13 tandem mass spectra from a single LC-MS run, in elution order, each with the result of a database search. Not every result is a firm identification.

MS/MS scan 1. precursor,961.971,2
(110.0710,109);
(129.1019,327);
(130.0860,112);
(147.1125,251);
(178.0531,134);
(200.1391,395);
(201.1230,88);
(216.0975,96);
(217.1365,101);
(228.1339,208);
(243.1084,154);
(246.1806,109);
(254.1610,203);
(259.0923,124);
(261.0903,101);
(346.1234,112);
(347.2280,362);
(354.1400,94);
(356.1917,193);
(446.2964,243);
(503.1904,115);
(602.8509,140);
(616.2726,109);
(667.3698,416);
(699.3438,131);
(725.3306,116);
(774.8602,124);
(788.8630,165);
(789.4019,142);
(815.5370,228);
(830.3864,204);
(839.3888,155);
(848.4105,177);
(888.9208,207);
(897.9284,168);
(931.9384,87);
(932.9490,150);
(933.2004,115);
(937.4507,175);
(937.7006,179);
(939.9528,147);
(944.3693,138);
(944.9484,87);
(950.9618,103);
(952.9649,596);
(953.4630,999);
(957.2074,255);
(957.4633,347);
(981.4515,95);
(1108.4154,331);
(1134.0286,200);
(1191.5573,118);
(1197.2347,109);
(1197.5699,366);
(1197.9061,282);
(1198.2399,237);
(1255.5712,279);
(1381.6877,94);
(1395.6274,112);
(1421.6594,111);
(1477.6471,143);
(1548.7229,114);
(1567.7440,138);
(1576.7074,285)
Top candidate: NLQGENEGEDKGAIVTVK + a sodium ion in place of a proton (+21.982 Da) (site open)
ID confidence: 0.40
Peak identities:
- 147.1125: y1
- 246.1806: y2
- 347.2280: y3
- 446.2964: y4
- 815.5370: y8
- 1381.6877: y13
- 1567.7440: y15
- 848.4105: y16^2
- 228.1339: b2
- 356.1917: b3
- 1108.4154: b10
- 1477.6471: b14
- 1576.7074: b15
- 788.8630: b15^2
- 839.3888: b16^2
- 888.9208: b17^2
- 129.1019: y1-18
- 130.0860: y1-17
- 830.3864: b16-18^2
- 200.1391: a2
- 1548.7229: a15
- 952.9649: precursor-18^2
- 953.4630: precursor-17^2
- 201.1230: VT internal

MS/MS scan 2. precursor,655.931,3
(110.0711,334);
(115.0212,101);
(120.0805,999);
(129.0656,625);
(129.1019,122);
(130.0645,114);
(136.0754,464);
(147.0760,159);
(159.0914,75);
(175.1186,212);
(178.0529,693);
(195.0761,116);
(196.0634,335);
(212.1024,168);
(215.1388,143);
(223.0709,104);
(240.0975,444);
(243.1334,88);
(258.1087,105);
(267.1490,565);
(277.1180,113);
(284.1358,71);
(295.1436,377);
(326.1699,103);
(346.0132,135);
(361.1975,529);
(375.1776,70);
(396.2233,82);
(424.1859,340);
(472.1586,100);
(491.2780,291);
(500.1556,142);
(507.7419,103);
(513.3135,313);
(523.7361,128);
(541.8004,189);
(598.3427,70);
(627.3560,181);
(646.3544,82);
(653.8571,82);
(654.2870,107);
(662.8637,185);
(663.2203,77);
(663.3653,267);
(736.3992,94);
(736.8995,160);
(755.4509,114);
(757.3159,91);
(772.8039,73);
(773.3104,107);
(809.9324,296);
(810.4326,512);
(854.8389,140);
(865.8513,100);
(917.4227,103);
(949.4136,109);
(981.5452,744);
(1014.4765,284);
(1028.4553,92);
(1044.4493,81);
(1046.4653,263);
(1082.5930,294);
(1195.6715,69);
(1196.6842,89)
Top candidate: EQYSC[+57.0215]DHPPASW[+31.9898]DWR
ID confidence: 0.35
Peak identities:
- 175.1186: y1
- 361.1975: y2
- 949.4136: y7
- 1046.4653: y8
- 523.7361: y8^2
- 773.3104: y12^2
- 854.8389: y13^2
- 258.1087: b2
- 1028.4553: y8-18
- 240.0975: b2-18
- 500.1556: SC[+57.0215]DH internal
- 110.0711: imm(H)
- 136.0754: imm(Y)
- 159.0914: imm(W)

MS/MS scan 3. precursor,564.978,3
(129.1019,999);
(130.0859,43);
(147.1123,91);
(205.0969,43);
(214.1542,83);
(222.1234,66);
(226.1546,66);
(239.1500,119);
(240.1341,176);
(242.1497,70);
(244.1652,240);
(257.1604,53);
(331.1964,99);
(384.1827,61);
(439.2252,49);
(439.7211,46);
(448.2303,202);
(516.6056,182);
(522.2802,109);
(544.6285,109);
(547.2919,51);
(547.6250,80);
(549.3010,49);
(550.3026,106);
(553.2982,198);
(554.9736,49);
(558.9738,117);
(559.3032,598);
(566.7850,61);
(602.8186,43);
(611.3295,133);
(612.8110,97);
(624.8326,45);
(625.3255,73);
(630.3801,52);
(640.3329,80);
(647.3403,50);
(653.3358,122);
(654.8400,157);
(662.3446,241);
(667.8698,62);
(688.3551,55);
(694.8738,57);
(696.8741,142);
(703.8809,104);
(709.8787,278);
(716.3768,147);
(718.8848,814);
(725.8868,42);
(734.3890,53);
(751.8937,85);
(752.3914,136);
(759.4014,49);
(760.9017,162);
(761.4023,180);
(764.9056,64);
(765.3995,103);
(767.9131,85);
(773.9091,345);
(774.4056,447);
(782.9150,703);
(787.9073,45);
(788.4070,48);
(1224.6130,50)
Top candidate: KQIVTVEGGLSVISPK and a calcium ion in place of two protons (+37.947 Da), position not fixed by the fragments
ID confidence: 0.90
Peak identities:
- 147.1123: y1
- 244.1652: y2
- 331.1964: y3
- 630.3801: y6
- 1224.6130: y12
- 612.8110: y12^2
- 662.3446: y13^2
- 718.8848: y14^2
- 782.9150: y15^2
- 522.2802: y15^3
- 257.1604: b2
- 625.3255: b12^2
- 773.9091: b15^2
- 129.1019: y1-18
- 130.0859: y1-17
- 653.3358: y13-18^2
- 709.8787: y14-18^2
- 774.4056: y15-17^2
- 239.1500: b2-18
- 240.1341: b2-17
- 226.1546: b4-18^2
- 566.7850: b11-18^2
- 716.3768: b14-18^2
- 764.9056: b15-18^2
- 765.3995: b15-17^2
- 558.9738: precursor-18^3
- 559.3032: precursor-17^3
- 214.1542: QI-28 internal
- 242.1497: QI internal

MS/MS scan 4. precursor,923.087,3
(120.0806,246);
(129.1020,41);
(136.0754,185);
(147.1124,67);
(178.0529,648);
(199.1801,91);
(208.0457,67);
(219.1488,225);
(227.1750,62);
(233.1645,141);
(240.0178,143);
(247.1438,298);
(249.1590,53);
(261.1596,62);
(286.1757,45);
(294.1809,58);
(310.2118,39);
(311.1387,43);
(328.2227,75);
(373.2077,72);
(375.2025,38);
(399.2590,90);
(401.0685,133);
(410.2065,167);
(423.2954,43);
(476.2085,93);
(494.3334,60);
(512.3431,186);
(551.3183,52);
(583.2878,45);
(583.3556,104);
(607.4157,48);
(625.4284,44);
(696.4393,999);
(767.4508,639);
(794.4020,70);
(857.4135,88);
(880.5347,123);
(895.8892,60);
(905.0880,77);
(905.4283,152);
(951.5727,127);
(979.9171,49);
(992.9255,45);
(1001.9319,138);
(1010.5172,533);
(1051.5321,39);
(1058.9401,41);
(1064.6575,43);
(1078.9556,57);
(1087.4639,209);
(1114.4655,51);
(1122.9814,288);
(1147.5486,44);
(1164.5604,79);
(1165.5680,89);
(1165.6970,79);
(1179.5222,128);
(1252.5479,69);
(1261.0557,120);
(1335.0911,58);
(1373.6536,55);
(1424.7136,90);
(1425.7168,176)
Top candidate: VFYLAGNPDIEHPETMQQQQQQK with a potassium ion in place of a proton (+37.956 Da) (unlocalised)
ID confidence: 0.40
Peak identities:
- 147.1124: y1
- 1147.5486: y9
- 1373.6536: y11
- 1001.9319: y16^2
- 1058.9401: y17^2
- 1087.4639: y18^2
- 1122.9814: y19^2
- 1179.5222: y20^2
- 1261.0557: y21^2
- 247.1438: b2
- 410.2065: b3
- 129.1020: y1-18
- 992.9255: y16-18^2
- 1078.9556: y18-17^2
- 1114.4655: y19-17^2
- 1252.5479: y21-17^2
- 219.1488: a2
- 120.0806: imm(F)
- 136.0754: imm(Y)

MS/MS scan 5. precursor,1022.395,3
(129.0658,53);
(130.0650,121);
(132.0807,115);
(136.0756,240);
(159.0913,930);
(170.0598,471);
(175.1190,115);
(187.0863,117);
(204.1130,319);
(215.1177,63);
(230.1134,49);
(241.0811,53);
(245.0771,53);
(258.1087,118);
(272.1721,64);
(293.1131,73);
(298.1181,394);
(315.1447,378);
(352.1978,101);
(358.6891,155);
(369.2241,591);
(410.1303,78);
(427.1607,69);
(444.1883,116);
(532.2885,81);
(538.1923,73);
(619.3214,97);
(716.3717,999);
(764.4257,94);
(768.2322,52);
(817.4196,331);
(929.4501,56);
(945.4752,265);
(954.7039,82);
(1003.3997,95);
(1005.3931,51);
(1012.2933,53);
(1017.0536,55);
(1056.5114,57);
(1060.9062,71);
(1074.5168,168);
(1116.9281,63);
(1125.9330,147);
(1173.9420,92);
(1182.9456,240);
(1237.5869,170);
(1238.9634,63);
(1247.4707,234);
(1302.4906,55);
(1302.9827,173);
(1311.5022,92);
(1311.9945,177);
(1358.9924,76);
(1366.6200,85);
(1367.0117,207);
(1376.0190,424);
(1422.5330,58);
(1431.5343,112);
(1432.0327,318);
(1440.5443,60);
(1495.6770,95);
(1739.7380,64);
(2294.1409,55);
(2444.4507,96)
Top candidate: WQEQEDEDEDEDEEYEQTPSYPPR + a sodium ion in place of a proton (+21.982 Da) (site open)
ID confidence: 0.90
Organism: Glycine max
Peak identities:
- 175.1190: y1
- 272.1721: y2
- 369.2241: y3
- 532.2885: y4
- 619.3214: y5
- 716.3717: y6
- 358.6891: y6^2
- 817.4196: y7
- 945.4752: y8
- 1074.5168: y9
- 1237.5869: y10
- 1366.6200: y11
- 1495.6770: y12
- 1739.7380: y14
- 1003.3997: y16^2
- 1060.9062: y17^2
- 1182.9456: y19^2
- 1247.4707: y20^2
- 1311.5022: y21^2
- 1376.0190: y22^2
- 315.1447: b2
- 444.1883: b3
- 352.1978: y3-17
- 1056.5114: y9-18
- 1116.9281: y18-17^2
- 1173.9420: y19-18^2
- 1238.9634: y20-17^2
- 1302.4906: y21-18^2
- 1302.9827: y21-17^2
- 1367.0117: y22-18^2
- 1431.5343: y23-17^2
- 298.1181: b2-17
- 427.1607: b3-17
- 230.1134: QT internal
- 245.0771: ED internal
- 258.1087: QE internal
- 293.1131: EY internal
- 136.0756: imm(Y)
- 159.0913: imm(W)
- 1311.9945: y21^2 M+1
- 1432.0327: y23-17^2 M+1

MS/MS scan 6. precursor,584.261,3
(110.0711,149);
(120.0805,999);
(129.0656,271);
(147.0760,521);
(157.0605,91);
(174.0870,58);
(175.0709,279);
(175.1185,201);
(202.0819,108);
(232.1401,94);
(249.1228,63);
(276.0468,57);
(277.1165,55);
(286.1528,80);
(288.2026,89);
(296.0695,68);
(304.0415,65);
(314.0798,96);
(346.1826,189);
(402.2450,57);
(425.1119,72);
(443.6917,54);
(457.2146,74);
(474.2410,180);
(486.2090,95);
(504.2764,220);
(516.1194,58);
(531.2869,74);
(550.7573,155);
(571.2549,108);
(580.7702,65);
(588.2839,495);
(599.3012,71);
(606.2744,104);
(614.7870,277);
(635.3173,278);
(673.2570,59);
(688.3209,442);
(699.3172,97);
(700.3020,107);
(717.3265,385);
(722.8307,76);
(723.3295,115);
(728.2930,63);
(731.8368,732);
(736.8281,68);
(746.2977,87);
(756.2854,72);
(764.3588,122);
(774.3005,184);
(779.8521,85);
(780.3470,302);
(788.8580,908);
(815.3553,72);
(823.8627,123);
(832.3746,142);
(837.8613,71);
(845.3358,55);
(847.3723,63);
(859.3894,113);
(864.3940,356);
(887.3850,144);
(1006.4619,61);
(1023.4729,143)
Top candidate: not identified

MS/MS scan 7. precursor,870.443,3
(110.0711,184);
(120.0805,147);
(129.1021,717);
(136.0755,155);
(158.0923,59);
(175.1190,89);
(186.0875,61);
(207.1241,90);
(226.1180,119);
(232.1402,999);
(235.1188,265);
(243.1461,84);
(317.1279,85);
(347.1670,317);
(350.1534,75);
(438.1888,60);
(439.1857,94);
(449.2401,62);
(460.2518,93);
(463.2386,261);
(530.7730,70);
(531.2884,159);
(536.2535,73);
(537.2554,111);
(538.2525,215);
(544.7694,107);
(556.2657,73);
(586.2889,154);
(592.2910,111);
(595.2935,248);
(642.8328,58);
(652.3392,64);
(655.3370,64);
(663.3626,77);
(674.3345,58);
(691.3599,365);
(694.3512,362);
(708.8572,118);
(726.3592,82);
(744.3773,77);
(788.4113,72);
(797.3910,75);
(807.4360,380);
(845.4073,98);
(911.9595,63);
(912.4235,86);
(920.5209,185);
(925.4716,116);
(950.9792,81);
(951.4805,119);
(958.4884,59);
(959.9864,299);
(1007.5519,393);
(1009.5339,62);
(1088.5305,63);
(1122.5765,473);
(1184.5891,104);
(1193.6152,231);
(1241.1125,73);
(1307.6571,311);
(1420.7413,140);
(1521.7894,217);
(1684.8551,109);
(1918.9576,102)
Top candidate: KNAMFVPHYTLNAN[+0.9840]SIIYALN[+0.9840]GR
ID confidence: 0.99
Monoisotopic mass: 2608.3108 Da
Organism: Glycine max
Peak identities:
- 175.1190: y1
- 232.1402: y2
- 347.1670: y3
- 460.2518: y4
- 531.2884: y5
- 694.3512: y6
- 807.4360: y7
- 920.5209: y8
- 1007.5519: y9
- 1122.5765: y10
- 1193.6152: y11
- 1307.6571: y12
- 1420.7413: y13
- 1521.7894: y14
- 1684.8551: y15
- 1918.9576: y17
- 959.9864: y17^2
- 1241.1125: y22^2
- 243.1461: b2
- 592.2910: b5
- 691.3599: b6
- 788.4113: b7
- 925.4716: b8
- 463.2386: b8^2
- 1088.5305: b9
- 544.7694: b9^2
- 595.2935: b10^2
- 708.8572: b12^2
- 744.3773: b13^2
- 845.4073: b15^2
- 958.4884: b17^2
- 158.0923: y1-17
- 950.9792: y17-18^2
- 951.4805: y17-17^2
- 226.1180: b2-17
- 674.3345: b6-17
- 536.2535: b9-17^2
- 586.2889: b10-18^2
- 642.8328: b11-18^2
- 663.3626: a6
- 186.0875: NA internal
- 207.1241: PH-28 internal
- 235.1188: PH internal
- 317.1279: NAM internal
- 350.1534: AMF internal
- 726.3592: PHYTLN internal
- 110.0711: imm(H)
- 120.0805: imm(F)
- 136.0755: imm(Y)

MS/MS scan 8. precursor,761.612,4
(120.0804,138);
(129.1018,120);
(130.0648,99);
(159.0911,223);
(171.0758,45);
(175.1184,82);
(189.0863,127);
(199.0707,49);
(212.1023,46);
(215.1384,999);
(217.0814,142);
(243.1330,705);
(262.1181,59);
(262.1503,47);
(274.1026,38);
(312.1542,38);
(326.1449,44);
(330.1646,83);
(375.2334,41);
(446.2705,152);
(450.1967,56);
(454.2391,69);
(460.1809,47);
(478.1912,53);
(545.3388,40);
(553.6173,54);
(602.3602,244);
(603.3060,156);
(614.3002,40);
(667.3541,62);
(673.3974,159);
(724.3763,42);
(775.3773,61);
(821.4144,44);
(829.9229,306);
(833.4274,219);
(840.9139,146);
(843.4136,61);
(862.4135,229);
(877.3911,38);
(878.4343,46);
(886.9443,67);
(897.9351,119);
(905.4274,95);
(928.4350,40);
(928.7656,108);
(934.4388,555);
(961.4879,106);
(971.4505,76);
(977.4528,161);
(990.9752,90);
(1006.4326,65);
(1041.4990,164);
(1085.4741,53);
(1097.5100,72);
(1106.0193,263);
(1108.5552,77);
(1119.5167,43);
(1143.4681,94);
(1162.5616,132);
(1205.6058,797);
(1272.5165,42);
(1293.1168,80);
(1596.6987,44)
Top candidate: IESEGGFIETWNPNNKPFQC[+57.0215]AGVALSR and a sodium ion in place of a proton (+21.982 Da), position not fixed by the fragments
ID confidence: 0.90
Peak identities:
- 175.1184: y1
- 262.1503: y2
- 375.2334: y3
- 446.2705: y4
- 545.3388: y5
- 602.3602: y6
- 673.3974: y7
- 833.4274: y8
- 961.4879: y9
- 1108.5552: y10
- 1205.6058: y11
- 603.3060: y11^2
- 667.3541: y12^2
- 724.3763: y13^2
- 829.9229: y15^2
- 553.6173: y15^3
- 886.9443: y16^2
- 1162.5616: y20^2
- 775.3773: y20^3
- 843.4136: y22^3
- 1293.1168: y23^2
- 862.4135: y23^3
- 905.4274: y24^3
- 934.4388: y25^3
- 977.4528: y26^3
- 243.1330: b2
- 330.1646: b3
- 1085.4741: b10
- 1596.6987: b14
- 821.4144: y15-17^2
- 878.4343: y16-17^2
- 312.1542: b3-18
- 215.1384: a2
- 189.0863: ES-28 internal
- 199.0707: ES-18 internal
- 212.1023: NP internal
- 217.0814: ES internal
- 262.1181: GGF internal
- 274.1026: SEG internal
- 326.1449: NPN internal
- 454.2391: PNNK internal
- 120.0804: imm(F)
- 159.0911: imm(W)

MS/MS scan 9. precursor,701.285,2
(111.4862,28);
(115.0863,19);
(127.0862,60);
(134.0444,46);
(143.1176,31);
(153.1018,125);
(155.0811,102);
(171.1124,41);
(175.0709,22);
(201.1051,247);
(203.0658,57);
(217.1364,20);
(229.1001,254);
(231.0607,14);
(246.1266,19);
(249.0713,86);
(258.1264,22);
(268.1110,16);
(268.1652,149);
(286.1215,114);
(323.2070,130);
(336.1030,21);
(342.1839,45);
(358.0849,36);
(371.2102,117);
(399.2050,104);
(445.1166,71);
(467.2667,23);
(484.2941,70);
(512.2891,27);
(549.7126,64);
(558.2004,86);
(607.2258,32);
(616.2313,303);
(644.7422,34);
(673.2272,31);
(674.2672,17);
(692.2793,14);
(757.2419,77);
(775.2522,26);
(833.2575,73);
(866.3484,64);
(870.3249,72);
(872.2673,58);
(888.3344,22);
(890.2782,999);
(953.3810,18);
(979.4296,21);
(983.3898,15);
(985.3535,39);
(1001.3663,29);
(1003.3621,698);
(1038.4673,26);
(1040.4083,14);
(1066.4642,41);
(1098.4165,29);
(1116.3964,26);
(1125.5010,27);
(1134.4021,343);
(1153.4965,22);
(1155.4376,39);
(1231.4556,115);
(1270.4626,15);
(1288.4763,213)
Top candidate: LGPMIGC[+57.0215]DLSSDD plus a sodium ion in place of a proton (+21.982 Da), site not determined
ID confidence: 0.90
Peak identities:
- 134.0444: y1
- 249.0713: y2
- 336.1030: y3
- 673.2272: y6
- 833.2575: y7
- 890.2782: y8
- 1003.3621: y9
- 1134.4021: y10
- 1231.4556: y11
- 1288.4763: y12
- 171.1124: b2
- 268.1652: b3
- 399.2050: b4
- 512.2891: b5
- 866.3484: b8
- 979.4296: b9
- 1066.4642: b10
- 1153.4965: b11
- 231.0607: y2-18
- 872.2673: y8-18
- 985.3535: y9-18
- 1116.3964: y10-18
- 1270.4626: y12-18
- 153.1018: b2-18
- 143.1176: a2
- 371.2102: a4
- 484.2941: a5
- 1038.4673: a10
- 1125.5010: a11
- 692.2793: precursor-18^2
- 127.0862: GP-28 internal
- 155.0811: GP internal
- 175.0709: SS internal
- 201.1051: PM-28 internal
- 203.0658: SD internal
- 229.1001: PM internal
- 286.1215: GPM internal
- 342.1839: PMI internal

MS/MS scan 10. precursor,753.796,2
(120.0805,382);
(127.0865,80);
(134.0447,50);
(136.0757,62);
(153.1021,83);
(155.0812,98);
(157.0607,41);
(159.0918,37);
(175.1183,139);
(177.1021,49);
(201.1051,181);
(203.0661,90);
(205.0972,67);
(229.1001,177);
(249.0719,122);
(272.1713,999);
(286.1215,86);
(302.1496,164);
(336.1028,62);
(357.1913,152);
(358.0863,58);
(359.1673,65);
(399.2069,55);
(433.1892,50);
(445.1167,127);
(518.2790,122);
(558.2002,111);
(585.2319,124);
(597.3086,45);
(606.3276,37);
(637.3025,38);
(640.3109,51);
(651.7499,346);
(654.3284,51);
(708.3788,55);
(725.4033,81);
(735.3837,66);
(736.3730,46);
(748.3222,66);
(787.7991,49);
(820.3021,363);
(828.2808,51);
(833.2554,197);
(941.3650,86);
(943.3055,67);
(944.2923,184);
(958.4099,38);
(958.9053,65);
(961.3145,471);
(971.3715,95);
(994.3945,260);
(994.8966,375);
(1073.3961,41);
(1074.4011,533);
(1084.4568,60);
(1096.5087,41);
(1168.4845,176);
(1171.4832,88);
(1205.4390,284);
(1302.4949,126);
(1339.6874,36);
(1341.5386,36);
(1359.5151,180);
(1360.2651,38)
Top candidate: FGPMIQC[+57.0215]DLSSDD + a sodium ion in place of a proton (+21.982 Da) (site open)
ID confidence: 0.90
Peak identities:
- 134.0447: y1
- 249.0719: y2
- 336.1028: y3
- 833.2554: y7
- 961.3145: y8
- 1074.4011: y9
- 1205.4390: y10
- 1302.4949: y11
- 1359.5151: y12
- 205.0972: b2
- 302.1496: b3
- 433.1892: b4
- 971.3715: b8
- 1084.4568: b9
- 1171.4832: b10
- 943.3055: y8-18
- 944.2923: y8-17
- 177.1021: a2
- 286.1215: GPM internal
- 399.2069: GPMI internal
- 120.0805: imm(F)

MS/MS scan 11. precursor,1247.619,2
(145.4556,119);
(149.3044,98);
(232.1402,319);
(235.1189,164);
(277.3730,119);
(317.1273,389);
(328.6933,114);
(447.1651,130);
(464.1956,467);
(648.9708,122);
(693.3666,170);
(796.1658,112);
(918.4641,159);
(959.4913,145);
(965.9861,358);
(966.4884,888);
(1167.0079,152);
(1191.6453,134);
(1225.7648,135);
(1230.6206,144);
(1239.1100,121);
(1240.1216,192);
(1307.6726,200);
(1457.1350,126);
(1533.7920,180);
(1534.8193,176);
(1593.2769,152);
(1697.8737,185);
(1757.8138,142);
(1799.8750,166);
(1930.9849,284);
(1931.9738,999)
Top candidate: NAMFVPHYNLN[+0.9840]ANSIIYALNGR with an M+1 precursor
ID confidence: 0.70
Peak identities:
- 232.1402: y2
- 693.3666: y6
- 1191.6453: y11
- 1533.7920: y14
- 1930.9849: y17
- 965.9861: y17^2
- 317.1273: b3
- 464.1956: b4
- 447.1651: b4-17
- 966.4884: y17^2 M+1
- 1931.9738: y17 M+1

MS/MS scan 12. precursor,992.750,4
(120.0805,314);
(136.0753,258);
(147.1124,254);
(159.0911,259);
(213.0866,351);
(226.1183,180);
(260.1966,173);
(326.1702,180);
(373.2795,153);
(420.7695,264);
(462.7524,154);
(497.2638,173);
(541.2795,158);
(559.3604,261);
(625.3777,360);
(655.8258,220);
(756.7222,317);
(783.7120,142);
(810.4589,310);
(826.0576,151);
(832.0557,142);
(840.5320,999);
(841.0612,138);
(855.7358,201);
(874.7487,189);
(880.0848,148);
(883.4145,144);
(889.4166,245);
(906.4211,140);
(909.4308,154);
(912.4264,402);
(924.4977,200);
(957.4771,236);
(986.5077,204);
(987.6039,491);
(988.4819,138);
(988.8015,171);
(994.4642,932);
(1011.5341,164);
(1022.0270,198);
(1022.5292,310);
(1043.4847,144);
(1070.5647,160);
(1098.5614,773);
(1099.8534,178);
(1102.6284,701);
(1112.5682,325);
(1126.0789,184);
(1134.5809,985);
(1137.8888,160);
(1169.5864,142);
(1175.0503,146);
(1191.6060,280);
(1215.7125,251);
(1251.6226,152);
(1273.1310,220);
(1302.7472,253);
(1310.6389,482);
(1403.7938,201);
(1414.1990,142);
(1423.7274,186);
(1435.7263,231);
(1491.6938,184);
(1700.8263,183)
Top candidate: no peptide assigned

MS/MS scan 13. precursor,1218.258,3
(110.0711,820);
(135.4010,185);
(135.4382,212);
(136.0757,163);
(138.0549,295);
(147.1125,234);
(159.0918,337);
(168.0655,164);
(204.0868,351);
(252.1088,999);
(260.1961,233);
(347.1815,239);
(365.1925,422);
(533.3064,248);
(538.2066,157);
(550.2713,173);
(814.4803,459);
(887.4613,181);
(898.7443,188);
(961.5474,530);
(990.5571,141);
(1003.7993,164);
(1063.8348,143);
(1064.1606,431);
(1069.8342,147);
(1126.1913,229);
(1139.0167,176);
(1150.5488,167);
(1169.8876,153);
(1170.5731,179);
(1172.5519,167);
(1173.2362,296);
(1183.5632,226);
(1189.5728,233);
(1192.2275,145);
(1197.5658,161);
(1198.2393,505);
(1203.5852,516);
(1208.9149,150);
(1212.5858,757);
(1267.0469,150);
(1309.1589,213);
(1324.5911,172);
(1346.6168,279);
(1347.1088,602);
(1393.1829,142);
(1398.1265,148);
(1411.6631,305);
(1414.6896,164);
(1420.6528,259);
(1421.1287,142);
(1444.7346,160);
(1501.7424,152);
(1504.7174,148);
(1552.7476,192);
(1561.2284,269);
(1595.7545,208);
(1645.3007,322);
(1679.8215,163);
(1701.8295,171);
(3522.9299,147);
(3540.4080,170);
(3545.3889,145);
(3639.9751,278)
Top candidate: HNIGQTSSPDIFNPQAGSITTATSLDFPALSWLK with a calcium ion in place of two protons (+37.947 Da); the site is not settled
ID confidence: 0.40
Peak identities:
- 147.1125: y1
- 260.1961: y2
- 533.3064: y4
- 814.4803: y7
- 961.5474: y8
- 1414.6896: y26^2
- 252.1088: b2
- 365.1925: b3
- 550.2713: b5
- 1150.5488: b11
- 1411.6631: b13
- 1346.6168: b26^2
- 347.1815: b3-18
- 1212.5858: precursor-17^3
- 110.0711: imm(H)
- 159.0918: imm(W)
- 1347.1088: b26^2 M+1

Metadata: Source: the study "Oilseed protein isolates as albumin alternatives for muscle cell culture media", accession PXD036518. The sample: organism: Glycine max; material: soybean protein isolate; extract: alkaline extraction, acid precipitation, soluble at pH 7.2, ultrafiltration 3 kDa. Peptides were generated by digestion with trypsin. These are HCD spectra acquired on Orbitrap Exploris 480.